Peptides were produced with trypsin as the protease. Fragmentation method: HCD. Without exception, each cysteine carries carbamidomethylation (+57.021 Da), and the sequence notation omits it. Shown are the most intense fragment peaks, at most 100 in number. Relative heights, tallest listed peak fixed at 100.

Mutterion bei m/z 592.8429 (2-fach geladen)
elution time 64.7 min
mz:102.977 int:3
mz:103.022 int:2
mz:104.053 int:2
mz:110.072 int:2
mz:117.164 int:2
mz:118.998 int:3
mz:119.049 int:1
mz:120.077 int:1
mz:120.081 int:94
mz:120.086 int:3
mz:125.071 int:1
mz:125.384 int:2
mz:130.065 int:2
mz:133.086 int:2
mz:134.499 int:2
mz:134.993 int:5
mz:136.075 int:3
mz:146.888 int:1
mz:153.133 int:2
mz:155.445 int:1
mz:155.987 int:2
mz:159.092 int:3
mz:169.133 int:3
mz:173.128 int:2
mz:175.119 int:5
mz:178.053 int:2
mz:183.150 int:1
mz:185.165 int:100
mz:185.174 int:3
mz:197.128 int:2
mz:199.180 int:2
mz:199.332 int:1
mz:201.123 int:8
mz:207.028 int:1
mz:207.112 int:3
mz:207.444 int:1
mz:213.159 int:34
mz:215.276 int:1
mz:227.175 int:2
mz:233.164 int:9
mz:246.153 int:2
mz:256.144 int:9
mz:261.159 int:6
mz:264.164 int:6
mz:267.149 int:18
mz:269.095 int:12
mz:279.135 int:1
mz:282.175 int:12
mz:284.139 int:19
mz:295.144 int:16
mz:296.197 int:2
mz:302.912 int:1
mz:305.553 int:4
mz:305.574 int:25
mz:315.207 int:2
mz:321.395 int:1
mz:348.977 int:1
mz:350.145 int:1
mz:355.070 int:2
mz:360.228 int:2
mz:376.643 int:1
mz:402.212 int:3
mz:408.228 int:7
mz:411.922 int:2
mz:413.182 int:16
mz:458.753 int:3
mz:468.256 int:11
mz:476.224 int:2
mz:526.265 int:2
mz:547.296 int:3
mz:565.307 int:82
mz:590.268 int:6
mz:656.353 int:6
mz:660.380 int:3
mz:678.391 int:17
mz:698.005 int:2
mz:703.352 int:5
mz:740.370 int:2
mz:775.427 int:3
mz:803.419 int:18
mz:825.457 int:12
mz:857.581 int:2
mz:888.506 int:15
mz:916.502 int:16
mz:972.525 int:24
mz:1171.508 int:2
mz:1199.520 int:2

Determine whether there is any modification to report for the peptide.
Yes, this peptide has a heavy SILAC label on K9.

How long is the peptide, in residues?
9 amino acid residues.

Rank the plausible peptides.
VIFFLPWEK(+6)
Estimated confidence: high

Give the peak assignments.
imm. F (120.081); y1 (153.133); imm. W (159.092); a2 (185.165); b2 (213.159); IF-28 internal (233.164); PW-28 internal (256.144); IF internal (261.159); y2-18 (264.164); FF-28 internal (267.149); y2 (282.175); PW internal (284.139); FF internal (295.144); b3 (360.228); IFF internal (408.228); PWE internal (413.182); y3 (468.256); LPWE internal (526.265); y4-18 (547.296); y4 (565.307); y5-18 (660.380); y5 (678.391); y6 (825.457); y7 (972.525)

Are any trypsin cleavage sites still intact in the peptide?
Zero missed sites.

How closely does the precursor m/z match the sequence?
The m/z should be 592.8441 in theory, so the error is -2.1 ppm.

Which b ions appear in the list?
b2 and b3.